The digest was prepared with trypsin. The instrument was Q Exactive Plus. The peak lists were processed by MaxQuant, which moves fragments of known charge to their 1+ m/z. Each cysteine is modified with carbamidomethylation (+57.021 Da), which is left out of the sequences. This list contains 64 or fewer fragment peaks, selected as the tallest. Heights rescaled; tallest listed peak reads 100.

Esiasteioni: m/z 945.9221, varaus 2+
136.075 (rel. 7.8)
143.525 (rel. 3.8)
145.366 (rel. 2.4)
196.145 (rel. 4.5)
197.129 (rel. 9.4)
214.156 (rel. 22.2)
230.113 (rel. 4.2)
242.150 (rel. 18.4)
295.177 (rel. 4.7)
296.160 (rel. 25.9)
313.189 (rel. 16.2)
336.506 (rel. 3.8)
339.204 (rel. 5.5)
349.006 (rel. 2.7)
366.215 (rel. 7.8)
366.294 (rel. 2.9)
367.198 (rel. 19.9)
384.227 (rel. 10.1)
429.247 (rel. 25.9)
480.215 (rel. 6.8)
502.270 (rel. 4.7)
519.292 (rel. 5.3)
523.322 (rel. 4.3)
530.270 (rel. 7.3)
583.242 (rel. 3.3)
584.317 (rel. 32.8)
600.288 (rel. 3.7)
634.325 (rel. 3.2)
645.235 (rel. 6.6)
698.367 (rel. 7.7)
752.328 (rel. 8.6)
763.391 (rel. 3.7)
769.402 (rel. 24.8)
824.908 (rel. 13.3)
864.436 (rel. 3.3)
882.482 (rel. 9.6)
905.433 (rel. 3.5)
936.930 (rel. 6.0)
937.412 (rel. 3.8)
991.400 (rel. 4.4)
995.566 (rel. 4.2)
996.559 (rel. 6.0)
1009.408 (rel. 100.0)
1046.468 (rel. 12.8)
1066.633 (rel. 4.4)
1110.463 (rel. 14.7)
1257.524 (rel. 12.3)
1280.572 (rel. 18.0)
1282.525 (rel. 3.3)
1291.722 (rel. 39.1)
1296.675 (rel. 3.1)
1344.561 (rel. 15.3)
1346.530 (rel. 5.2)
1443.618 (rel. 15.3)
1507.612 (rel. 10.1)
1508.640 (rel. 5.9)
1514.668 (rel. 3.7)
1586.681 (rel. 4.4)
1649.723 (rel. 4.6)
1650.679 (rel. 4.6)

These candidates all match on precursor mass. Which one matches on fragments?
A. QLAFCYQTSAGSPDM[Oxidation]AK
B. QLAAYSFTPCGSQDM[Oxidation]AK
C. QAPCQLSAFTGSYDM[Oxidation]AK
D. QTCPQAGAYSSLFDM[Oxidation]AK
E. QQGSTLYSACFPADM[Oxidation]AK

Answer: B, QLAAYSFTPCGSQDM[Oxidation]AK.

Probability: 0.99
What each peak is:
* 1009.408 = y9
* 296.160 = b3-NH3
* 214.156 = a2
* 367.198 = b4-NH3
* 242.150 = b2
* 1280.572 = y12-CH4SO
* 313.189 = b3
* 1344.561 = y12
* 1443.618 = y13-CH4SO
* 1110.463 = y10
* 1046.468 = y10-CH4SO
* 1257.524 = y11
* 384.227 = b4
* 1507.612 = y13
* 752.328 = y7
* 366.215 = b4-H2O
* 136.075 = imm. Y
* 530.270 = b5-NH3
* 480.215 = y4
* 645.235 = int. PCGSQD
* 936.930 = precursor-H2O^2
* 1508.640 = b14-H2O
* 295.177 = b3-H2O
* 1649.723 = y15
* 991.400 = y9-H2O
* 937.412 = precursor-NH3^2
* 1514.668 = y14-CH4SO
* 763.391 = b7-H2O
* 864.436 = b8-H2O
* 634.325 = b6